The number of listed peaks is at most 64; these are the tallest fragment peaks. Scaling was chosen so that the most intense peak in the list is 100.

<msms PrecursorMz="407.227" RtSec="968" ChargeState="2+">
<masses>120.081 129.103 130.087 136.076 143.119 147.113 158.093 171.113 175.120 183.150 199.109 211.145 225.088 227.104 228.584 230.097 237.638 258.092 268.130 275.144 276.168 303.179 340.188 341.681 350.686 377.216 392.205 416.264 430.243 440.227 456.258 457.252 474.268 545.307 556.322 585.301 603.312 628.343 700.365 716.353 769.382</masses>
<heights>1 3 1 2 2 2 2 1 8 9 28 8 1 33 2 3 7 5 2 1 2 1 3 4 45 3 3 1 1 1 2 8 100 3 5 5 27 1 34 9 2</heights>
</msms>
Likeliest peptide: LPEPTTR
ID confidence: very high
Runners-up: none
Calculated mass: 812.4392 Da
Bond coverage: 6 of 6
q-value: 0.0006
Species: Homo sapiens
Neutral mass: 812.439 Da
Order not fixed by the main ion series: none
Peak labels: 175.120: y1 | 276.168: y2 | 377.216: y3 | 474.268: y4 | 237.638: y4^2+ | 603.312: y5 | 700.365: y6 | 350.686: y6^2+ | 211.145: b2 | 340.188: b3 | 158.093: y1-17 | 456.258: y4-18 | 585.301: y5-18 | 341.681: y6-18^2+ | 183.150: a2 | 171.113: int(PT-28) | 199.109: int(PT) | 227.104: int(PE)

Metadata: organism=Homo sapiens. The study characterises the protein content of stress granules in a neural human cell model carrying wild-type FUS or the ALS-linked FUS P525L mutant. Stress granules induced by arsenite were immunoprecipitated through GFP-tagged G3BP1, with beads-only controls, in triplicate. The sample: material: stress granule immunoprecipitate; genotype: FUS wild type; treatment: anti-GFP pull-down (GFP-G3BP1); stress: sodium arsenite 0.5 mM. The proteins had been digested by trypsin. The peptide ions were fragmented by HCD; the mass spectrometer was Orbitrap Exploris 480.